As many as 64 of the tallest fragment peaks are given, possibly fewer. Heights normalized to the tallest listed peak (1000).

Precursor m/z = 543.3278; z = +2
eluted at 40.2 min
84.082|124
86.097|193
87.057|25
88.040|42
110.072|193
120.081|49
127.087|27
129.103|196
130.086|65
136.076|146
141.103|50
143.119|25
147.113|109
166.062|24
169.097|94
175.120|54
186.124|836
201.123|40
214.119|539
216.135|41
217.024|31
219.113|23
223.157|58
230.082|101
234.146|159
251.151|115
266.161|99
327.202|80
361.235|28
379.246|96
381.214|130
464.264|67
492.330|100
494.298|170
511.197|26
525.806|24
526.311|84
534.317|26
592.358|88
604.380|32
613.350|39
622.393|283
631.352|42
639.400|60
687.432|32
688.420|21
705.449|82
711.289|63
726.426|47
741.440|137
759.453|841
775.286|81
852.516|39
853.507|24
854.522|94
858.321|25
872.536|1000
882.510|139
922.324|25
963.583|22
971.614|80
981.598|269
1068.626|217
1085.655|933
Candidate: NVIHKIFSK
Confidence in the match: secure
Other contenders: -
Cleavages seen: 8 of 8 | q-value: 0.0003 | Source protein: Eukaryotic translation initiation factor 3 subunit B (EIF3B, P55884) | Position in protein: 205-213 | Precursor neutral mass: 1084.641 Da | Order not shown by the fragments: none
Peak assignments: 84.082 = immonium K-17; 86.097 = immonium L/I; 87.057 = a1; 110.072 = immonium H; 120.081 = immonium F; 129.103 = y1-18; 130.086 = y1-17; 147.113 = y1; 186.124 = a2; 214.119 = b2; 216.135 = y2-18; 223.157 = internal IH-28; 234.146 = y2; 251.151 = internal IH; 266.161 = internal HK; 327.202 = b3; 379.246 = internal IHK; 381.214 = y3; 464.264 = b4; 492.330 = internal IHKI; 494.298 = y4; 526.311 = internal HKIF; 534.317 = parent-18^2; 592.358 = b5; 604.380 = y5-18; 622.393 = y5; 687.432 = b6-18; 688.420 = b6-17; 705.449 = b6; 741.440 = y6-18; 759.453 = y6; 852.516 = b7; 854.522 = y7-18; 872.536 = y7; 971.614 = y8; 1085.655 = parent

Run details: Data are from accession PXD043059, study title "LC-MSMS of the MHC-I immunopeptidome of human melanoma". The origin of the sample is Homo sapiens. The sample: extract: MHC class I immunoprecipitated peptides. Keep in mind that nobody digested this sample with a protease before measuring it. The spectra were recorded on orbitrap.